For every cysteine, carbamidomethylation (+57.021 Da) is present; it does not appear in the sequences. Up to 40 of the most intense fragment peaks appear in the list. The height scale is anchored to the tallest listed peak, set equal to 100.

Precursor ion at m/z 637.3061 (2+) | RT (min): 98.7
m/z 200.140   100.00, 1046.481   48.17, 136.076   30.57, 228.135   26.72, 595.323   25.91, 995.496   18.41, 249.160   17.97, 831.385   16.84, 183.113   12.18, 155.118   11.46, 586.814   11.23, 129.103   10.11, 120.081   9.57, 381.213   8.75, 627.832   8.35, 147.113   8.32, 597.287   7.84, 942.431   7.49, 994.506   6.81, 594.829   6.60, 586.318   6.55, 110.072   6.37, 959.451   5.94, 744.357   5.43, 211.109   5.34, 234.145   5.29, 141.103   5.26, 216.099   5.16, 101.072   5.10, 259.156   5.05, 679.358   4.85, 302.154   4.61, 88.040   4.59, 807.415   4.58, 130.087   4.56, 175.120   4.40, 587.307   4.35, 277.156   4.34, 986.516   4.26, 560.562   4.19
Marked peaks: 147.113 -> y1 +K, 381.213 -> y3 +SF, 597.287 -> y5 +TD, 200.140 -> b2 +KA, 129.103 -> y1-18, 130.087 -> y1-17, 277.156 -> y2-17, 183.113 -> b2-17, 88.040 -> imm. D, 120.081 -> imm. F
Interpretation: KAFNSETDSFK (prob. 90%)
Theoretical neutral mass: 1272.5986 Da; Share of listed intensity explained: 34%; Protein's organism: Mus musculus; Precursor neutral mass: 1272.598 Da; Residues whose order the peaks leave open: K1-A2, F3-E6, T7-D8, S9-F10

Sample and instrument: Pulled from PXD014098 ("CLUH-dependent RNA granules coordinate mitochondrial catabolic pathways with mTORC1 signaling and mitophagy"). The biological source of the sample is Mus musculus. Conditions of this sample: material: primary hepatocytes; genotype: liver-specific Cluh knockout. The proteins had been digested by trypsin. MS/MS on Q Exactive, fragmentation by HCD.